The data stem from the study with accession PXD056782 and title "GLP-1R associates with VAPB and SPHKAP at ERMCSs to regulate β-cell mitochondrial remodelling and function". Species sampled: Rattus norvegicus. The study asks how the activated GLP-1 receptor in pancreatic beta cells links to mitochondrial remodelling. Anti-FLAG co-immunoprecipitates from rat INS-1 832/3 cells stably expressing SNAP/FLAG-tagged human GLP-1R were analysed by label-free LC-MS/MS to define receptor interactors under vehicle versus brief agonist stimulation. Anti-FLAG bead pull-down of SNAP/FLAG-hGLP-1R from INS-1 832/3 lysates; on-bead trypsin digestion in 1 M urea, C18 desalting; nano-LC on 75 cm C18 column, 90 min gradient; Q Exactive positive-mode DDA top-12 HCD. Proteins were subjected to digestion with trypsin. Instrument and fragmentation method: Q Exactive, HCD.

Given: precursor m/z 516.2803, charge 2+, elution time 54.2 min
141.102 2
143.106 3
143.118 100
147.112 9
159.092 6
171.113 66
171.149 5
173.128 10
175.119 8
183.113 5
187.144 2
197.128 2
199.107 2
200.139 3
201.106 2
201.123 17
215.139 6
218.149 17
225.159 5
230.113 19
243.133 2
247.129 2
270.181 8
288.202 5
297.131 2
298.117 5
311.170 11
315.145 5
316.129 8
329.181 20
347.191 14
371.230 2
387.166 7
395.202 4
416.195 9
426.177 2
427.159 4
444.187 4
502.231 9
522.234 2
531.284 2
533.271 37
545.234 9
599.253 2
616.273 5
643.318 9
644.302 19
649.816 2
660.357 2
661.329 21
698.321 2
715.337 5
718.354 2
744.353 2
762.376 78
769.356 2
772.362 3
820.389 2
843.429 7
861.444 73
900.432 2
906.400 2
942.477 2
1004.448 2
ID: AVVTQWEAK (0.99)
Mods: none | Calculated monoisotopic mass: 1030.5447 Da | Precursor mass error: +1.3 ppm | Matched intensity: 81% | Backbone bonds with an ion: 7 of 8 | Source protein: G kinase-anchoring protein 1 (Gkap1, Q5XIG5) | Organism: Rattus norvegicus | Stretches of unproven order: A1-V2
Peaks accounted for: 143.118 = a2, 147.112 = y1, 159.092 = Imm-W, 171.113 = b2, 200.139 = y2-H2O, 201.123 = y2-NH3, 218.149 = y2, 230.113 = internal TQ, 270.181 = b3, 298.117 = internal WE-H2O, 315.145 = internal QW, 316.129 = internal WE, 329.181 = y3-H2O, 347.191 = y3, 371.230 = b4, 387.166 = internal WEA, 416.195 = internal TQW, 426.177 = internal QWE-H2O, 444.187 = internal QWE, 533.271 = y4, 545.234 = internal TQWE, 643.318 = y5-H2O, 644.302 = y5-NH3, 661.329 = y5, 762.376 = y6, 843.429 = y7-H2O, 861.444 = y7